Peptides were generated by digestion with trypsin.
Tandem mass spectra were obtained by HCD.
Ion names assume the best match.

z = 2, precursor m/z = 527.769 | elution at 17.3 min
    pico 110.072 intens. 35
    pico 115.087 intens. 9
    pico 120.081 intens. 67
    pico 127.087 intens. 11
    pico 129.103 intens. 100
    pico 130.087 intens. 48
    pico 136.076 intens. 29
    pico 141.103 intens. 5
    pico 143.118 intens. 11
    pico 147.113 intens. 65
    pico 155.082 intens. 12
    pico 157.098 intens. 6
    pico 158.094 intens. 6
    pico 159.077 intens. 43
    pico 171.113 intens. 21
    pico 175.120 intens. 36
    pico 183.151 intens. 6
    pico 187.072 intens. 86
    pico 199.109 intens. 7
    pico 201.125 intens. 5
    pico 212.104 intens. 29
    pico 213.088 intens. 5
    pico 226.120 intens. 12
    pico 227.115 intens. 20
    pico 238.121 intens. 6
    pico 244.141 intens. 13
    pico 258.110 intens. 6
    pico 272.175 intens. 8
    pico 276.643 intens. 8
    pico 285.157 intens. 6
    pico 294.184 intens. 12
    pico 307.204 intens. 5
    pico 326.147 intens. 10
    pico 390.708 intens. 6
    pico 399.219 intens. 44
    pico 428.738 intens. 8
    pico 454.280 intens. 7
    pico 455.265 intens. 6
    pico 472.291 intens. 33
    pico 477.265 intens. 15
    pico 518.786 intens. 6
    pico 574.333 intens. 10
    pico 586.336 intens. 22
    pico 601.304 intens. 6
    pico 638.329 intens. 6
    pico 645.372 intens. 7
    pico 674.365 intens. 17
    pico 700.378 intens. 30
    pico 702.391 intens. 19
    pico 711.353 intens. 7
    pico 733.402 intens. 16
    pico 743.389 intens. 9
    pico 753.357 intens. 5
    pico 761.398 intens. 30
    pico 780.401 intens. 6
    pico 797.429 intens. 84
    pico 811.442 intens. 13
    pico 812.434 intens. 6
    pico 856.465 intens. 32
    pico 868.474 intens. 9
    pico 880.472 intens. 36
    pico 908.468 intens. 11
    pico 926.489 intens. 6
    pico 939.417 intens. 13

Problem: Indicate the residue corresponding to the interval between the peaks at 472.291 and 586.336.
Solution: Measured gap 114.045 versus residue mass 114.043: a match to asparagine (N).

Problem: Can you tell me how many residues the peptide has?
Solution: It contains 10 residues.

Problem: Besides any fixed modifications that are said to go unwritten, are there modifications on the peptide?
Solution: Nope.

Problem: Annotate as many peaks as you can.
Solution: 158.094 [y_1-NH3]; 159.077 [a_2]; 175.120 [y_1]; 187.072 [b_2]; 258.110 [b_3]; 285.157 [y_5-NH3++]; 326.147 [int. PNN]; 390.708 [y_7-NH3++]; 399.219 [y_7++]; 454.280 [y_4-H2O]; 455.265 [y_4-NH3]; 472.291 [y_4]; 586.336 [y_5]; 700.378 [y_6]; 780.401 [y_7-NH3]; 797.429 [y_7]; 868.474 [y_8]

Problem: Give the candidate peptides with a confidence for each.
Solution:
1) DAAPNNPSLR: 99%
Probably mixed in: TPGPGAQSALR, charge 2, m/z 527.79; its peaks: 199.109 [b_2]; 574.333 [y_5]; 645.372 [y_6]; 702.391 [y_7]; 856.465 [y_9]